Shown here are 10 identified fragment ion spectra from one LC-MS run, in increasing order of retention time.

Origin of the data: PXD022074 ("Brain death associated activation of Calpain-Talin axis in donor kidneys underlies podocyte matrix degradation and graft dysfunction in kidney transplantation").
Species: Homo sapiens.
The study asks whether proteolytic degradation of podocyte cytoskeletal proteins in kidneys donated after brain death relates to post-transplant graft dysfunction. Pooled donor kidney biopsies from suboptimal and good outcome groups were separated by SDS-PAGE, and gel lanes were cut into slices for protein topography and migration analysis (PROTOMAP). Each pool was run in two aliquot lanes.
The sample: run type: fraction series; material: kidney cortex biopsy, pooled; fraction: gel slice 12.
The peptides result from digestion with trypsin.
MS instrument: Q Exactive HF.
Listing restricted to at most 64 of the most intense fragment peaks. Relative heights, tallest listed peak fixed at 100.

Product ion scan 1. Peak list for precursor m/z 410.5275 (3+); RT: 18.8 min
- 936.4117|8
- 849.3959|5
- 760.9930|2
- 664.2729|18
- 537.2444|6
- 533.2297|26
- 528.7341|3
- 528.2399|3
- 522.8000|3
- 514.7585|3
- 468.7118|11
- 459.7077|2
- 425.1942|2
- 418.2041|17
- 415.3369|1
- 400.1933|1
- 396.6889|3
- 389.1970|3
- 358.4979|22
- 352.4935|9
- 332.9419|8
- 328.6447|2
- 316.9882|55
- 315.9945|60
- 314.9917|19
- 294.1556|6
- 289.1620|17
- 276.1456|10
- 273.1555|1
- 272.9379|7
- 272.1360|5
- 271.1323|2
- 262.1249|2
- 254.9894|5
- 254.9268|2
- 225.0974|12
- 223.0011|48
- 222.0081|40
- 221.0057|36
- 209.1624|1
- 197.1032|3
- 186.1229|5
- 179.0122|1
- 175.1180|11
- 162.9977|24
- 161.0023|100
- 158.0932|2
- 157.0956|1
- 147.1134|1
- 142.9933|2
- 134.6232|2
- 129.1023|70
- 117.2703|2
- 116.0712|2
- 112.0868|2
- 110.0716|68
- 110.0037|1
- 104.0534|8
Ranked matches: {"GVHSGKMDENR": "99%"}
From protein: Dihydropyrimidinase (DPYS, Q14117); Stretches of unproven order: G1-V2
Ion assignments:
- 936.4117|8 <y8>
- 849.3959|5 <y7>
- 760.9930|2 <unknown>
- 664.2729|18 <y5>
- 537.2444|6 <y9(2+)>
- 533.2297|26 <y4>
- 528.7341|3 <y9-17(2+)>
- 528.2399|3 <b10(2+)>
- 522.8000|3 <unknown>
- 514.7585|3 <unknown>
- 468.7118|11 <y8(2+)>
- 459.7077|2 <y8-18(2+)>
- 425.1942|2 <y7(2+)>
- 418.2041|17 <y3>
- 415.3369|1 <unknown>
- 400.1933|1 <y3-18>
- 396.6889|3 <y6(2+)>
- 389.1970|3 <unknown>
- 358.4979|22 <y9(3+)>
- 352.4935|9 <unknown>
- 332.9419|8 <unknown>
- 328.6447|2 <unknown>
- 316.9882|55 <unknown>
- 315.9945|60 <unknown>
- 314.9917|19 <unknown>
- 294.1556|6 <b3>
- 289.1620|17 <y2>
- 276.1456|10 <b3-18>
- 273.1555|1 <int. SGK>
- 272.9379|7 <unknown>
- 272.1360|5 <y2-17>
- 271.1323|2 <unknown>
- 262.1249|2 <unknown>
- 254.9894|5 <unknown>
- 254.9268|2 <unknown>
- 225.0974|12 <unknown>
- 223.0011|48 <unknown>
- 222.0081|40 <unknown>
- 221.0057|36 <unknown>
- 209.1624|1 <unknown>
- 197.1032|3 <unknown>
- 186.1229|5 <unknown>
- 179.0122|1 <unknown>
- 175.1180|11 <y1>
- 162.9977|24 <unknown>
- 161.0023|100 <unknown>
- 158.0932|2 <y1-17>
- 157.0956|1 <b2>
- 147.1134|1 <unknown>
- 142.9933|2 <unknown>
- 134.6232|2 <unknown>
- 129.1023|70 <a2>
- 117.2703|2 <unknown>
- 116.0712|2 <unknown>
- 112.0868|2 <Imm-R-17>
- 110.0716|68 <Imm-H>
- 110.0037|1 <unknown>
- 104.0534|8 <Imm-M>

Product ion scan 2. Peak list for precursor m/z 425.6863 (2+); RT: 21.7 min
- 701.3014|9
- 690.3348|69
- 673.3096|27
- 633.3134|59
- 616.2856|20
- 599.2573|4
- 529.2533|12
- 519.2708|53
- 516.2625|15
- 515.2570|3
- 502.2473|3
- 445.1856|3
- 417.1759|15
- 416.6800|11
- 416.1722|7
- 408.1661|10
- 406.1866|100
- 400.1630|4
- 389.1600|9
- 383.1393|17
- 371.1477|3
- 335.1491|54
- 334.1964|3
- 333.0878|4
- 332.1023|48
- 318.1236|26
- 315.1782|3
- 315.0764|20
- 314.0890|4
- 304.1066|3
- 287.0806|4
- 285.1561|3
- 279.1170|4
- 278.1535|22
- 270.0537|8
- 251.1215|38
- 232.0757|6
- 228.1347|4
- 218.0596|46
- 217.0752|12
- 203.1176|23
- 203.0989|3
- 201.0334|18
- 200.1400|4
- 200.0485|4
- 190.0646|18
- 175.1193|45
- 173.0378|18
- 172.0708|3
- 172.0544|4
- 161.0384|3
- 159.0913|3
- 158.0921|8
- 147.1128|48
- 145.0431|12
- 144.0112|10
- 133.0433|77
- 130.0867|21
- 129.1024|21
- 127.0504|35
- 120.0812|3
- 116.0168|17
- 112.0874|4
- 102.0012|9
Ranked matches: {"C[+57.0215]GNLAC[+57.0215]R": "99%"}
From protein: Formimidoyltransferase-cyclodeaminase (FTCD, O95954); Stretches of unproven order: none
Ion assignments:
- 701.3014|9 <unknown>
- 690.3348|69 <y6>
- 673.3096|27 <y6-17>
- 633.3134|59 <y5>
- 616.2856|20 <y5-17>
- 599.2573|4 <unknown>
- 529.2533|12 <unknown>
- 519.2708|53 <y4>
- 516.2625|15 <unknown>
- 515.2570|3 <unknown>
- 502.2473|3 <y4-17>
- 445.1856|3 <b4>
- 417.1759|15 <p-17(2+)>
- 416.6800|11 <p-18(2+)>
- 416.1722|7 <unknown>
- 408.1661|10 <unknown>
- 406.1866|100 <y3>
- 400.1630|4 <unknown>
- 389.1600|9 <y3-17>
- 383.1393|17 <unknown>
- 371.1477|3 <unknown>
- 335.1491|54 <y2>
- 334.1964|3 <unknown>
- 333.0878|4 <unknown>
- 332.1023|48 <b3>
- 318.1236|26 <y2-17>
- 315.1782|3 <unknown>
- 315.0764|20 <b3-17>
- 314.0890|4 <b3-18>
- 304.1066|3 <a3>
- 287.0806|4 <unknown>
- 285.1561|3 <int. GNL>
- 279.1170|4 <unknown>
- 278.1535|22 <unknown>
- 270.0537|8 <unknown>
- 251.1215|38 <unknown>
- 232.0757|6 <int. AC[+57.0215]>
- 228.1347|4 <int. NL>
- 218.0596|46 <b2>
- 217.0752|12 <unknown>
- 203.1176|23 <unknown>
- 203.0989|3 <unknown>
- 201.0334|18 <unknown>
- 200.1400|4 <int. NL-28>
- 200.0485|4 <b2-18>
- 190.0646|18 <a2>
- 175.1193|45 <y1>
- 173.0378|18 <unknown>
- 172.0708|3 <int. GN>
- 172.0544|4 <unknown>
- 161.0384|3 <unknown>
- 159.0913|3 <unknown>
- 158.0921|8 <y1-17>
- 147.1128|48 <unknown>
- 145.0431|12 <unknown>
- 144.0112|10 <unknown>
- 133.0433|77 <a1>
- 130.0867|21 <unknown>
- 129.1024|21 <unknown>
- 127.0504|35 <unknown>
- 120.0812|3 <unknown>
- 116.0168|17 <unknown>
- 112.0874|4 <Imm-R-17>
- 102.0012|9 <unknown>

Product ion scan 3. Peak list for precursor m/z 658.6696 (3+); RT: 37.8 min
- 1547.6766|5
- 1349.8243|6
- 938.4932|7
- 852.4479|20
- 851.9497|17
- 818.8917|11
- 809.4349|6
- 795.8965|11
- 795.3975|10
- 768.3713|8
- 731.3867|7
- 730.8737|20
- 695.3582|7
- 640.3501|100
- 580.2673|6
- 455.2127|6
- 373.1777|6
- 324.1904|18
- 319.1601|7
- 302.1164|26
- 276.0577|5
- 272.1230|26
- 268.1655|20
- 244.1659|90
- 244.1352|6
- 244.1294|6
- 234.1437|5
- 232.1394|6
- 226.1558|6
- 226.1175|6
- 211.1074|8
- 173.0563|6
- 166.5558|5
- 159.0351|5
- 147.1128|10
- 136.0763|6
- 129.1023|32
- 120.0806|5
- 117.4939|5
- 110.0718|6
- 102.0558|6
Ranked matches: {"DGVIEASINHEKGYVQSK": "90%"}
From protein: 26S proteasome non-ATPase regulatory subunit 3 (PSMD3, O43242); Stretches of unproven order: D1-G2, S7-H10, E11-Q16
Ion assignments:
- 1547.6766|5 <unknown>
- 1349.8243|6 <unknown>
- 938.4932|7 <y8>
- 852.4479|20 <y15(2+) iso1>
- 851.9497|17 <y15(2+)>
- 818.8917|11 <unknown>
- 809.4349|6 <unknown>
- 795.8965|11 <y14(2+) iso1>
- 795.3975|10 <y14(2+)>
- 768.3713|8 <unknown>
- 731.3867|7 <unknown>
- 730.8737|20 <y13(2+)>
- 695.3582|7 <y12(2+)>
- 640.3501|100 <unknown>
- 580.2673|6 <unknown>
- 455.2127|6 <unknown>
- 373.1777|6 <unknown>
- 324.1904|18 <unknown>
- 319.1601|7 <unknown>
- 302.1164|26 <unknown>
- 276.0577|5 <unknown>
- 272.1230|26 <b3>
- 268.1655|20 <unknown>
- 244.1659|90 <unknown>
- 244.1352|6 <unknown>
- 244.1294|6 <a3>
- 234.1437|5 <y2>
- 232.1394|6 <unknown>
- 226.1558|6 <unknown>
- 226.1175|6 <unknown>
- 211.1074|8 <unknown>
- 173.0563|6 <b2>
- 166.5558|5 <unknown>
- 159.0351|5 <unknown>
- 147.1128|10 <y1>
- 136.0763|6 <Imm-Y>
- 129.1023|32 <y1-18>
- 120.0806|5 <unknown>
- 117.4939|5 <unknown>
- 110.0718|6 <Imm-H>
- 102.0558|6 <Imm-E>

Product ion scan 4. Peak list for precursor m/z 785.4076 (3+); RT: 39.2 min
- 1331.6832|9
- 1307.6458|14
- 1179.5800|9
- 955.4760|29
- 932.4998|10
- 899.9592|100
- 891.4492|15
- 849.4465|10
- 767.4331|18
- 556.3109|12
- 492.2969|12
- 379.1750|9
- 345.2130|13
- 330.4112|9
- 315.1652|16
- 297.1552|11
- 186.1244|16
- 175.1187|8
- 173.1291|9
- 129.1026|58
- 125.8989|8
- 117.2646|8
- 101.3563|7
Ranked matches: {"GKELQPGSHIQSDKEIDAFVR": "90%"}
From protein: Choline dehydrogenase, mitochondrial (CHDH, Q8NE62); Stretches of unproven order: G1-K2, L4-Q5, P6-I10, S12-K14, E15-D17, A18-V20
Ion assignments:
- 1331.6832|9 <unknown>
- 1307.6458|14 <y11>
- 1179.5800|9 <y10>
- 955.4760|29 <y17-17(2+)>
- 932.4998|10 <unknown>
- 899.9592|100 <y16(2+)>
- 891.4492|15 <y16-17(2+)>
- 849.4465|10 <y7>
- 767.4331|18 <unknown>
- 556.3109|12 <b5>
- 492.2969|12 <y4>
- 379.1750|9 <int. PGSH>
- 345.2130|13 <unknown>
- 330.4112|9 <unknown>
- 315.1652|16 <b3>
- 297.1552|11 <b3-18>
- 186.1244|16 <b2>
- 175.1187|8 <y1>
- 173.1291|9 <unknown>
- 129.1026|58 <unknown>
- 125.8989|8 <unknown>
- 117.2646|8 <unknown>
- 101.3563|7 <unknown>

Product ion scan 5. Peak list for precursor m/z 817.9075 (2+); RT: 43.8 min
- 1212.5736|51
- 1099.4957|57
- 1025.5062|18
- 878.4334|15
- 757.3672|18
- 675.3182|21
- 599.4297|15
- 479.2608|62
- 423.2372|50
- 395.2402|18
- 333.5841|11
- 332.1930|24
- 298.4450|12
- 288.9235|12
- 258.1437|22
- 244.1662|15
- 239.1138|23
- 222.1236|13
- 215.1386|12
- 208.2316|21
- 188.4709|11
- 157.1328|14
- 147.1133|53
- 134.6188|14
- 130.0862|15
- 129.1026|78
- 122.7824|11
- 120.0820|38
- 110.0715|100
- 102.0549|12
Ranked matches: {"AITHLNNNFMFGQK": "99%"}
From protein: Heterogeneous nuclear ribonucleoprotein L (HNRNPL, P14866); Stretches of unproven order: A1-T3, G12-Q13
Ion assignments:
- 1212.5736|51 <y10>
- 1099.4957|57 <y9>
- 1025.5062|18 <b9>
- 878.4334|15 <b8>
- 757.3672|18 <y6>
- 675.3182|21 <y11(2+)>
- 599.4297|15 <unknown>
- 479.2608|62 <y4>
- 423.2372|50 <b4>
- 395.2402|18 <a4>
- 333.5841|11 <unknown>
- 332.1930|24 <y3>
- 298.4450|12 <unknown>
- 288.9235|12 <unknown>
- 258.1437|22 <y2-17>
- 244.1662|15 <unknown>
- 239.1138|23 <int. TH>
- 222.1236|13 <unknown>
- 215.1386|12 <int. IT>
- 208.2316|21 <unknown>
- 188.4709|11 <unknown>
- 157.1328|14 <a2>
- 147.1133|53 <y1>
- 134.6188|14 <unknown>
- 130.0862|15 <y1-17>
- 129.1026|78 <y1-18>
- 122.7824|11 <unknown>
- 120.0820|38 <Imm-F>
- 110.0715|100 <Imm-H>
- 102.0549|12 <unknown>

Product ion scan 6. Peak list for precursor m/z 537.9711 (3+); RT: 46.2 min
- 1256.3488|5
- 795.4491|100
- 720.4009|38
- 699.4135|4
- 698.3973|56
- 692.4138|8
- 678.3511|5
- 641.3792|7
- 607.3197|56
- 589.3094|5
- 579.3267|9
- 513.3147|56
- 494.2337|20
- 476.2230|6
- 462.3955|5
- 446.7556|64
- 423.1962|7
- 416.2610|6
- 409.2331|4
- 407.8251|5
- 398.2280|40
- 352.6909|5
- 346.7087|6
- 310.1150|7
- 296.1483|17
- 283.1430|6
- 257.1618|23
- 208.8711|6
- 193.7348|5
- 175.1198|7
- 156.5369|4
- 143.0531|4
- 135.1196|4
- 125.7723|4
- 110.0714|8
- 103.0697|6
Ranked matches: {"ALGHDLLPPGGAPAGLR": "99%"}
From protein: Dihydropyrimidinase (DPYS, Q14117); Stretches of unproven order: A1-D5, G11-A12, A14-L16
Ion assignments:
- 1256.3488|5 <unknown>
- 795.4491|100 <y9>
- 720.4009|38 <b7>
- 699.4135|4 <unknown>
- 698.3973|56 <y8>
- 692.4138|8 <a7>
- 678.3511|5 <unknown>
- 641.3792|7 <y7>
- 607.3197|56 <b6>
- 589.3094|5 <b6-18>
- 579.3267|9 <a6>
- 513.3147|56 <y5>
- 494.2337|20 <b5>
- 476.2230|6 <b5-18>
- 462.3955|5 <unknown>
- 446.7556|64 <y10(2+)>
- 423.1962|7 <int. LGHD>
- 416.2610|6 <y4>
- 409.2331|4 <b8(2+)>
- 407.8251|5 <unknown>
- 398.2280|40 <y9(2+)>
- 352.6909|5 <unknown>
- 346.7087|6 <unknown>
- 310.1150|7 <int. GHD>
- 296.1483|17 <unknown>
- 283.1430|6 <int. PGGA>
- 257.1618|23 <y5(2+)>
- 208.8711|6 <unknown>
- 193.7348|5 <unknown>
- 175.1198|7 <y1>
- 156.5369|4 <unknown>
- 143.0531|4 <unknown>
- 135.1196|4 <unknown>
- 125.7723|4 <unknown>
- 110.0714|8 <Imm-H>
- 103.0697|6 <unknown>

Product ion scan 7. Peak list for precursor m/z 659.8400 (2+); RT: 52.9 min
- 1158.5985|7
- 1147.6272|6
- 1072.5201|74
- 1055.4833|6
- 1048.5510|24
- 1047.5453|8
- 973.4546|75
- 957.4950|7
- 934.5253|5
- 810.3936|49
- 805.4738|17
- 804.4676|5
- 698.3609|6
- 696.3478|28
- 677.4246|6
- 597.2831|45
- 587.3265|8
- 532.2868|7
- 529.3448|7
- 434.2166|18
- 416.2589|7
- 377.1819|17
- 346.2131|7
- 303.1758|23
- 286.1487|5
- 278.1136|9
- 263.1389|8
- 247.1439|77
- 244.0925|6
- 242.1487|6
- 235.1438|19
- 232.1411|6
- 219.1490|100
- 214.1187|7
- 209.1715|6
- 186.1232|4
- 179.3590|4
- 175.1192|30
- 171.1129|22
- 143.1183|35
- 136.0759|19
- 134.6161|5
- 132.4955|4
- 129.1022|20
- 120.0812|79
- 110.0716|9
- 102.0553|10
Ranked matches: {"FVVYNVYMAGR": "90%"}
From protein: Sorting nexin-27 (SNX27, Q96L92); Stretches of unproven order: F1-V2
Ion assignments:
- 1158.5985|7 <unknown>
- 1147.6272|6 <unknown>
- 1072.5201|74 <y9>
- 1055.4833|6 <y9-17>
- 1048.5510|24 <unknown>
- 1047.5453|8 <unknown>
- 973.4546|75 <y8>
- 957.4950|7 <unknown>
- 934.5253|5 <unknown>
- 810.3936|49 <y7>
- 805.4738|17 <unknown>
- 804.4676|5 <unknown>
- 698.3609|6 <unknown>
- 696.3478|28 <y6>
- 677.4246|6 <unknown>
- 597.2831|45 <y5>
- 587.3265|8 <unknown>
- 532.2868|7 <unknown>
- 529.3448|7 <unknown>
- 434.2166|18 <y4>
- 416.2589|7 <unknown>
- 377.1819|17 <int. VYN>
- 346.2131|7 <b3>
- 303.1758|23 <y3>
- 286.1487|5 <y3-17>
- 278.1136|9 <int. YN>
- 263.1389|8 <int. VY>
- 247.1439|77 <b2>
- 244.0925|6 <unknown>
- 242.1487|6 <unknown>
- 235.1438|19 <int. VY-28>
- 232.1411|6 <y2>
- 219.1490|100 <a2>
- 214.1187|7 <int. NV>
- 209.1715|6 <unknown>
- 186.1232|4 <int. NV-28>
- 179.3590|4 <unknown>
- 175.1192|30 <y1>
- 171.1129|22 <unknown>
- 143.1183|35 <unknown>
- 136.0759|19 <Imm-Y>
- 134.6161|5 <unknown>
- 132.4955|4 <unknown>
- 129.1022|20 <unknown>
- 120.0812|79 <Imm-F>
- 110.0716|9 <unknown>
- 102.0553|10 <unknown>

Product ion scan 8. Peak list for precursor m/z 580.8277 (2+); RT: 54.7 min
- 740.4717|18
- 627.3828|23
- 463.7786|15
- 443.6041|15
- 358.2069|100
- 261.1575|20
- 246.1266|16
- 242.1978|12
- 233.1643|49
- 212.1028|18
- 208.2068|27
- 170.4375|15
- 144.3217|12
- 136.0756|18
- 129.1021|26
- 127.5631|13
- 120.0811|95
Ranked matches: {"FLC[+57.0215]IGLVPNK": "90%"}
From protein: Caspase-10 (CASP10, Q92851); Stretches of unproven order: F1-L2, G5-V7, P8-K10
Ion assignments:
- 740.4717|18 <y7>
- 627.3828|23 <y6>
- 463.7786|15 <unknown>
- 443.6041|15 <unknown>
- 358.2069|100 <y3>
- 261.1575|20 <b2>
- 246.1266|16 <unknown>
- 242.1978|12 <unknown>
- 233.1643|49 <a2>
- 212.1028|18 <int. PN>
- 208.2068|27 <unknown>
- 170.4375|15 <unknown>
- 144.3217|12 <unknown>
- 136.0756|18 <unknown>
- 129.1021|26 <y1-18>
- 127.5631|13 <unknown>
- 120.0811|95 <Imm-F>

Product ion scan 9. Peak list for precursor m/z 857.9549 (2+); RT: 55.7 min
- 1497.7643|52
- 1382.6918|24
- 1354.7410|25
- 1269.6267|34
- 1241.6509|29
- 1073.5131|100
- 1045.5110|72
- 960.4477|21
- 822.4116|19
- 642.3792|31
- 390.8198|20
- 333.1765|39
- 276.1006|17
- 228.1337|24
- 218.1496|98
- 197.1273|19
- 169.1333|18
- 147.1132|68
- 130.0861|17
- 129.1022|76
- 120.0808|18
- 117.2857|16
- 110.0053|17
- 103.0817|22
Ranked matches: {"RNTLEWC[+57.0215]LPVIDAK": "90%"}
From protein: Coatomer subunit delta (ARCN1, P48444); Stretches of unproven order: R1-C7, P9-V10
Ion assignments:
- 1497.7643|52 <b12>
- 1382.6918|24 <unknown>
- 1354.7410|25 <unknown>
- 1269.6267|34 <b10>
- 1241.6509|29 <a10>
- 1073.5131|100 <b8>
- 1045.5110|72 <unknown>
- 960.4477|21 <b7>
- 822.4116|19 <unknown>
- 642.3792|31 <y6>
- 390.8198|20 <unknown>
- 333.1765|39 <y3>
- 276.1006|17 <unknown>
- 228.1337|24 <unknown>
- 218.1496|98 <y2>
- 197.1273|19 <int. PV>
- 169.1333|18 <int. PV-28>
- 147.1132|68 <y1>
- 130.0861|17 <y1-17>
- 129.1022|76 <y1-18>
- 120.0808|18 <unknown>
- 117.2857|16 <unknown>
- 110.0053|17 <unknown>
- 103.0817|22 <unknown>

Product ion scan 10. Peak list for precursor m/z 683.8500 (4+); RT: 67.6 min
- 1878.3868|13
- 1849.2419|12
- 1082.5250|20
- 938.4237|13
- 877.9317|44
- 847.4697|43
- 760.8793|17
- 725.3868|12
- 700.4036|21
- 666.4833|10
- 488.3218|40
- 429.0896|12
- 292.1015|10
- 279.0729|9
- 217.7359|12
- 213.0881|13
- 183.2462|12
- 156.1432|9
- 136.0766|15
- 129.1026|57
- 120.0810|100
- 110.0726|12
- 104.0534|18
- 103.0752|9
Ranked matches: {"KFVIPDFMSFTSHIDELYESAKK": "90%"}
From protein: Glutaminase kidney isoform, mitochondrial (GLS, O94925); Stretches of unproven order: K1-I4, P5-D6, S9-F10, T11-I14, D15-L17, Y18-K23
Ion assignments:
- 1878.3868|13 <unknown>
- 1849.2419|12 <unknown>
- 1082.5250|20 <y9>
- 938.4237|13 <unknown>
- 877.9317|44 <y15(2+)>
- 847.4697|43 <b7>
- 760.8793|17 <y13(2+)>
- 725.3868|12 <y6>
- 700.4036|21 <b6>
- 666.4833|10 <unknown>
- 488.3218|40 <b4>
- 429.0896|12 <unknown>
- 292.1015|10 <unknown>
- 279.0729|9 <unknown>
- 217.7359|12 <unknown>
- 213.0881|13 <int. PD>
- 183.2462|12 <unknown>
- 156.1432|9 <unknown>
- 136.0766|15 <Imm-Y>
- 129.1026|57 <y1-18>
- 120.0810|100 <Imm-F>
- 110.0726|12 <Imm-H>
- 104.0534|18 <Imm-M>
- 103.0752|9 <unknown>